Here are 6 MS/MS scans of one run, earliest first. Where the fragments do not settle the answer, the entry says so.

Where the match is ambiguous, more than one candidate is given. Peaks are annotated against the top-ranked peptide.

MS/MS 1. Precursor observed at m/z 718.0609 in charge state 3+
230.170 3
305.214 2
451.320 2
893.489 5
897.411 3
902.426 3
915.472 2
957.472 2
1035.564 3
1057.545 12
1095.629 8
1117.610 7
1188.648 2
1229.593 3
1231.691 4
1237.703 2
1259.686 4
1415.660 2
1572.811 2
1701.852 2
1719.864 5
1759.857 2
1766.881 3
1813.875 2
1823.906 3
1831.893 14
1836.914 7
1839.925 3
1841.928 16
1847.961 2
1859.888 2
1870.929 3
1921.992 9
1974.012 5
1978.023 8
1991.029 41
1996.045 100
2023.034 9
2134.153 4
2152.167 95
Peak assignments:
451.320 y1 +K[+304.2071]
893.489 y5
1035.564 y7 +AA
1229.593 y9 +GD[+21.9819]
1415.660 y11 +GE
1117.610 b5
1188.648 b6 +A
1259.686 b7 +A
1572.811 b10 +PSE
1701.852 b11 +E
1231.691 a7
2152.167 p
305.214 cleaved tag
Assignment: [+304.2071]-K[+304.2071]GEGDAAPSEEK[+304.2071] and a sodium ion in place of a proton (+21.982 Da), position not fixed by the fragments
Estimated confidence: tentative, 40%
Lower-ranked matches: none of these [tentative, 60%]

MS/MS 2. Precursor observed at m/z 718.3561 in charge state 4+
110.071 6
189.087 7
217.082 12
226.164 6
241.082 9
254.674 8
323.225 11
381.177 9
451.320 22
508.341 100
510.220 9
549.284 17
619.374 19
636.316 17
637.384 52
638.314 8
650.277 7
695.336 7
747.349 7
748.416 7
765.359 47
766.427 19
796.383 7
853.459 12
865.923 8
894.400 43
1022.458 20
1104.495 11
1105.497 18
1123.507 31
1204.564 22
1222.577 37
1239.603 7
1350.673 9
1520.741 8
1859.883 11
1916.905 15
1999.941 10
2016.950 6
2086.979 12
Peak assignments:
451.320 y1 +K[+304.2071]
226.164 y1^2
508.341 y2 +G
254.674 y2^2
637.384 y3 +E
766.427 y4 +E
853.459 y5 +S
1520.741 y12
1350.673 b9
865.923 b13^2
1859.883 b14 +E
1916.905 b15 +G
619.374 y3-H2O
748.416 y4-H2O
1999.941 b16-H2O
2086.979 b17-H2O
217.082 a2
189.087 internal-TS
381.177 internal-PGPE
510.220 internal-PGPEE
Assignment: EDSEEQTVK[+304.2071]PGPEEGTSEEGK[+304.2071]
Estimated confidence: good, 90%
Lower-ranked matches: none
Modifications: a TMTpro tag on K9 and a TMTpro tag on K21 | Intensity explained: 51%

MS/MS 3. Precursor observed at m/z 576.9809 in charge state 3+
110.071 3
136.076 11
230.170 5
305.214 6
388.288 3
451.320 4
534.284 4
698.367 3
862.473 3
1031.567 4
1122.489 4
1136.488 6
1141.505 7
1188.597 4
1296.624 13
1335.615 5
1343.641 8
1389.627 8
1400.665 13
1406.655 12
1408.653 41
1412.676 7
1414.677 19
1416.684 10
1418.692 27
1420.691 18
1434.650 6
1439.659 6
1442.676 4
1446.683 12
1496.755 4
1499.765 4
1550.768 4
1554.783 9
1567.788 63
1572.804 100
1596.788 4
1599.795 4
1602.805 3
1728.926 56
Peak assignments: no ion series assigned
Assignment: unknown

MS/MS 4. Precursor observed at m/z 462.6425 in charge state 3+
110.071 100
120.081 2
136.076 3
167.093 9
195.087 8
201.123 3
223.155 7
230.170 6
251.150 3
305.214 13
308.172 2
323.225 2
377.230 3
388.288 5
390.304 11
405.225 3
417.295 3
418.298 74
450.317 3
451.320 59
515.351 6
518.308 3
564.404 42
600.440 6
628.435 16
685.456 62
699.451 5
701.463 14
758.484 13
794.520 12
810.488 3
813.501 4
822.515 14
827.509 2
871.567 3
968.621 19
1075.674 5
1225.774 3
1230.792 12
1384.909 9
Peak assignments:
451.320 y1 +K[+304.2071]
564.404 y2 +I
701.463 y3 +H
758.484 y4 +G
871.567 y5 +L
968.621 y6 +P
418.298 b1 +[+304.2071]-L
515.351 b2 +P
628.435 b3 +L
685.456 b4 +G
822.515 b5 +H
390.304 a1
600.440 a3
794.520 a5
167.093 internal-GH-CO
195.087 internal-GH
223.155 internal-HI-CO
251.150 internal-HI
308.172 internal-LGH
405.225 internal-PLGH
518.308 internal-PLGHI
110.071 immonium H
305.214 cleaved tag
Assignment: [+304.2071]-LPLGHIK[+304.2071]
Estimated confidence: firm, 99%
Lower-ranked matches: none
Modifications: a TMTpro tag on the N-terminus and a TMTpro tag on K7 | Intensity explained: 87%

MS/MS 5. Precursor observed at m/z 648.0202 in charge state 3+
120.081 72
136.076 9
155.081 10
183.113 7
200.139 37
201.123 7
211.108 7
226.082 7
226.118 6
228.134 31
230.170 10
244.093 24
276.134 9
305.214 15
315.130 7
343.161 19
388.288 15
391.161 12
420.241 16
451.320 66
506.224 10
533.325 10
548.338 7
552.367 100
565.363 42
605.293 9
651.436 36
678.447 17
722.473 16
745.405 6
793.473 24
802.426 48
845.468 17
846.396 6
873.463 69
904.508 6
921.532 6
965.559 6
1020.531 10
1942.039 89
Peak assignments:
451.320 y1 +K[+304.2071]
552.367 y2 +T
651.436 y3 +V
722.473 y4 +A
965.559 y6 +NE
228.134 b2 +NL
343.161 b3 +D
506.224 b4 +Y
605.293 b5 +V
211.108 b2-NH3
846.396 b8-H2O
200.139 a2
1942.039 p
315.130 internal-NEA
136.076 immonium Y
305.214 cleaved tag
Assignment: NLDYVATSINEAVTK[+304.2071]
Estimated confidence: firm, 99%
Lower-ranked matches: none
Modifications: a TMTpro tag on K15 | Intensity explained: 50%

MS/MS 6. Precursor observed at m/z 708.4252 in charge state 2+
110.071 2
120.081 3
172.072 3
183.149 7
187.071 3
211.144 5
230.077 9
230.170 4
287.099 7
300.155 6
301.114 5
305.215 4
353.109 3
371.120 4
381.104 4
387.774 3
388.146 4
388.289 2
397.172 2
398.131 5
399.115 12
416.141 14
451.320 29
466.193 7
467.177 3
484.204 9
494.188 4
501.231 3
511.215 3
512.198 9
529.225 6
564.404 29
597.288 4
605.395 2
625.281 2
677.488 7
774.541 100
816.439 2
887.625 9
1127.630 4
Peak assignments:
451.320 y1 +K[+304.2071]
564.404 y2 +L
677.488 y3 +I
774.541 y4 +P
887.625 y5 +L
230.077 b2 +DN
287.099 b3 +G
416.141 b4 +E
529.225 b5 +L
398.131 b4-H2O
399.115 b4-NH3
511.215 b5-H2O
512.198 b5-NH3
625.281 b6-NH3
388.146 a4
501.231 a5
172.072 internal-NG
183.149 internal-LP-CO
187.071 internal-GE
211.144 internal-LP
300.155 internal-GEL
301.114 internal-NGE
305.215 cleaved tag
Assignment: DNGELLPILK[+304.2071]
Estimated confidence: firm, 99%
Lower-ranked matches: none
Modifications: a TMTpro tag on K10 | Intensity explained: 82%

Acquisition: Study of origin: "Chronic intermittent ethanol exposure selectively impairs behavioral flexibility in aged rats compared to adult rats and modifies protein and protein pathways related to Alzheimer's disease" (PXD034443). Material from Rattus norvegicus was analysed. Sample conditions: material: hippocampus; time: young adult (8 weeks old at start); tmt mix: ethanol gavage and water gavage rats; fraction: 21. Proteins were digested with trypsin. Acquired on Q Exactive HF.